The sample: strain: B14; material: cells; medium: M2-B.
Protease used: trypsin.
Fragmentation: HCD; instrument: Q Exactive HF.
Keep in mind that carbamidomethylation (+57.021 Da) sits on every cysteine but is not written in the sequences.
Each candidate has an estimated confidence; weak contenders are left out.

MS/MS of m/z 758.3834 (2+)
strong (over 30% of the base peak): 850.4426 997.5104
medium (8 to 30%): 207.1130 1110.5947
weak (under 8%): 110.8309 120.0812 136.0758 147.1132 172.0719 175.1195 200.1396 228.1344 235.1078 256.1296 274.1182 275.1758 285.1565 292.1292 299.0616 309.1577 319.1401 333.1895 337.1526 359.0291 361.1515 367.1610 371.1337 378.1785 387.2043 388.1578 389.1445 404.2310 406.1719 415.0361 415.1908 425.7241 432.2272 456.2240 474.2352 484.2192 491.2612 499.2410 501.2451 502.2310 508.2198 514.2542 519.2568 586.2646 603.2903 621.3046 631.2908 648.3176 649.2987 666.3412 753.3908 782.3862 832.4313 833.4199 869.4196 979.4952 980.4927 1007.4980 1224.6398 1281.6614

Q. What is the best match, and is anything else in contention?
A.
1. SFGNLFPSFSVGTR - near certain, 99%

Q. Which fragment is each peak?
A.
immonium F	120.08
internal GN	172.07
y1	175.12
internal NL-CO	200.14
a2	207.11
internal NL	228.13
b2	235.11
b3-H2O	274.12
internal GNL	285.16
b3	292.13
internal FGN	319.14
y3	333.19
a4	378.18
b4-H2O	388.16
b4-NH3	389.14
b4	406.17
y8 2+	425.72
internal FGNL	432.23
a5	491.26
b5-H2O	501.25
b5-NH3	502.23
b5	519.26
b6-H2O	648.32
b6-NH3	649.30
y7	753.39
y8-H2O	832.43
y8-NH3	833.42
y8	850.44
y9-H2O	979.50
y9-NH3	980.49
y9	997.51
y10	1110.59
y11	1224.64
y12	1281.66